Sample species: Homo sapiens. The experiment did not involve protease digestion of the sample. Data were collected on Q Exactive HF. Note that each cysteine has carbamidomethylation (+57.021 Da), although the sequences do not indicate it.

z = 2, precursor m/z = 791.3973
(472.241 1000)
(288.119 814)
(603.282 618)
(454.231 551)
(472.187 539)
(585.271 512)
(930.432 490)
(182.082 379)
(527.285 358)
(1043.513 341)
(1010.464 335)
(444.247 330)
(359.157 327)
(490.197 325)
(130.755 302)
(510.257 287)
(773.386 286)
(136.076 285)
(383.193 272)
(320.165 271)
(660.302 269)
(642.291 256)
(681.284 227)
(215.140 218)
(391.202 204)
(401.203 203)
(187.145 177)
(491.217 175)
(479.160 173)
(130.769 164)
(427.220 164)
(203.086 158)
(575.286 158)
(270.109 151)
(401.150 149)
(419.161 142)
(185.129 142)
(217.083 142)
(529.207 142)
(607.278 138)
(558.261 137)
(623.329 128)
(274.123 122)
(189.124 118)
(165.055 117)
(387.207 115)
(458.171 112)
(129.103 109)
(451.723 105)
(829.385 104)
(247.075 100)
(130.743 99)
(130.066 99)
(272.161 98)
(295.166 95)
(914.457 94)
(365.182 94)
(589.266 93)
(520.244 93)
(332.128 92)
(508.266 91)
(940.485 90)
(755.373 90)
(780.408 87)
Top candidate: TIDAAGTSNGVRVTGY
Confidence in the match: 90%
Elemental formula: C66H108N20O25 | Calculated monoisotopic mass: 1580.7794 Da | Mass error: +0.4 ppm | Cleavages seen: 4 of 15 | Taxon: Homo sapiens | Residues whose order the peaks leave open: T1-I2, D3-A4, G6-G15
Annotated peaks:
(472.241 1000) [b5]
(288.119 814) [?]
(603.282 618) [?]
(454.231 551) [b5-H2O]
(472.187 539) [?]
(585.271 512) [?]
(930.432 490) [?]
(182.082 379) [y1]
(527.285 358) [?]
(1043.513 341) [?]
(1010.464 335) [?]
(444.247 330) [a5]
(359.157 327) [?]
(490.197 325) [?]
(130.755 302) [?]
(510.257 287) [?]
(773.386 286) [?]
(136.076 285) [immonium Y]
(383.193 272) [b4-H2O]
(320.165 271) [?]
(660.302 269) [?]
(642.291 256) [?]
(681.284 227) [?]
(215.140 218) [b2]
(391.202 204) [?]
(401.203 203) [b4]
(187.145 177) [a2]
(491.217 175) [?]
(479.160 173) [?]
(130.769 164) [?]
(427.220 164) [?]
(203.086 158) [?]
(575.286 158) [?]
(270.109 151) [?]
(401.150 149) [?]
(419.161 142) [?]
(185.129 142) [?]
(217.083 142) [?]
(529.207 142) [?]
(607.278 138) [?]
(558.261 137) [?]
(623.329 128) [?]
(274.123 122) [?]
(189.124 118) [?]
(165.055 117) [?]
(387.207 115) [?]
(458.171 112) [?]
(129.103 109) [?]
(451.723 105) [?]
(829.385 104) [?]
(247.075 100) [?]
(130.743 99) [?]
(130.066 99) [?]
(272.161 98) [?]
(295.166 95) [?]
(914.457 94) [?]
(365.182 94) [?]
(589.266 93) [?]
(520.244 93) [?]
(332.128 92) [?]
(508.266 91) [?]
(940.485 90) [?]
(755.373 90) [?]
(780.408 87) [?]